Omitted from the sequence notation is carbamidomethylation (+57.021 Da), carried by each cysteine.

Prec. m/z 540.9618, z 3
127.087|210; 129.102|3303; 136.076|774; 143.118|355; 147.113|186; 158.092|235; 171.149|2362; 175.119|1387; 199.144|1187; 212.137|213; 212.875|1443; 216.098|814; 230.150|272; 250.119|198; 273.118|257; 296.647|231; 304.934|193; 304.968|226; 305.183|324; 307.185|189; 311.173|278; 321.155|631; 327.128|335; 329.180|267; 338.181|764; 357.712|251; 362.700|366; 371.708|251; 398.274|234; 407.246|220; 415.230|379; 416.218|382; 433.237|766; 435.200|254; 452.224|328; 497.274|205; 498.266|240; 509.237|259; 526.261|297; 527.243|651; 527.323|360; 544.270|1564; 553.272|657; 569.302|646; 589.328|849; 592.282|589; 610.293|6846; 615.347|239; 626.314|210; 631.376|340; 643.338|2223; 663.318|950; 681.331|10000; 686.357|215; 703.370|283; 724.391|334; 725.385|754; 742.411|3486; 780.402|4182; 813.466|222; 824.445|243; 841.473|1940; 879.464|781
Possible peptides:
1. VVKAESQVVAGTNYR	confident, 99%
Chemical formula: C70H117N21O23
Theoretical neutral mass: 1619.8631 Da
Precursor mass error: +0.3 ppm
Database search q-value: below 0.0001
Species: Dreissena polymorpha
Observed mass: 1619.864 Da
Ion assignments: {"136.076": "imm Y", "158.092": "y1-NH3", "171.149": "a2", "175.119": "y1", "199.144": "b2", "216.098": "int(SQ)", "273.118": "int(GTN)", "296.647": "y5-H2O²⁺", "311.173": "int(KAE-H2O)", "321.155": "y2-NH3", "329.180": "int(KAE)", "338.181": "y2", "362.700": "b7-H2O²⁺", "371.708": "b7²⁺", "398.274": "b4", "435.200": "y3-NH3", "452.224": "y3", "527.323": "b5", "553.272": "y4", "592.282": "y5-H2O", "610.293": "y5", "663.318": "y6-H2O", "681.331": "y6", "724.391": "b7-H2O", "725.385": "b7-NH3", "742.411": "b7", "780.402": "y7", "824.445": "b8-NH3", "841.473": "b8", "879.464": "y8"}

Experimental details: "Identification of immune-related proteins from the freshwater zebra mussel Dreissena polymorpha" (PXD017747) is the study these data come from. Origin (species): Dreissena polymorpha. The peptides come from proteins digested with trypsin. The data come from Q Exactive HF.